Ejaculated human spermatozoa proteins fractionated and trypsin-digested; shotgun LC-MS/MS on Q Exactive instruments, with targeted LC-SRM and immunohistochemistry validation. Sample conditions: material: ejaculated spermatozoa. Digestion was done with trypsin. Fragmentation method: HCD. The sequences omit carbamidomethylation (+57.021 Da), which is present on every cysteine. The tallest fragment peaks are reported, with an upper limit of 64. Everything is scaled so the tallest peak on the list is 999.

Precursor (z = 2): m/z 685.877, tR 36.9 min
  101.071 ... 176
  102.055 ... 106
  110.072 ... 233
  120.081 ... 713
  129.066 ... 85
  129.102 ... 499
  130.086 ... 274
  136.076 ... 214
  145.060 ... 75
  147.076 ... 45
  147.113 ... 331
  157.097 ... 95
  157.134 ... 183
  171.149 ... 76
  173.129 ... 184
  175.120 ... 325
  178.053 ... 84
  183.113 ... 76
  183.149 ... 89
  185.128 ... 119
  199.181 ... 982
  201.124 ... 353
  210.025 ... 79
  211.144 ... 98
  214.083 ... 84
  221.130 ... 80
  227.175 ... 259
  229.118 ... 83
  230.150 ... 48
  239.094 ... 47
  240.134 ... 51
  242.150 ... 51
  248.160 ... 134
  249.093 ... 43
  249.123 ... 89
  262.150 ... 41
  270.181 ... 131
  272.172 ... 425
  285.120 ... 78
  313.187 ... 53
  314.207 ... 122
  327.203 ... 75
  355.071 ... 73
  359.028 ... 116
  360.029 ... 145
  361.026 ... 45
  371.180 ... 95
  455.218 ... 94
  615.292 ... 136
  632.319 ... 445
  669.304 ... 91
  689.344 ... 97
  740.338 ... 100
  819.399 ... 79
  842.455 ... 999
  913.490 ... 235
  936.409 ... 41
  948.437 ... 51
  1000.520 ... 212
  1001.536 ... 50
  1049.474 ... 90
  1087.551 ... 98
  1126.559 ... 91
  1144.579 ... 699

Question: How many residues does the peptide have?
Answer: Length: 13 residues.

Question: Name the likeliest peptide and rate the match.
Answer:
  LIGSSAPLPCLSR (99%)

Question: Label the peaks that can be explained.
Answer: 175.120 (y1); 199.181 (a2); 227.175 (b2); 262.150 (y2); 615.292 (y5-NH3); 632.319 (y5); 842.455 (y7); 913.490 (y8); 1000.520 (y9); 1087.551 (y10); 1126.559 (y11-H2O); 1144.579 (y11)

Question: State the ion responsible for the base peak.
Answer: m/z 842.455: y7, the last 7 residues (PLPCLSR), charge 1+.

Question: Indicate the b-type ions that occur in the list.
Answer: b2.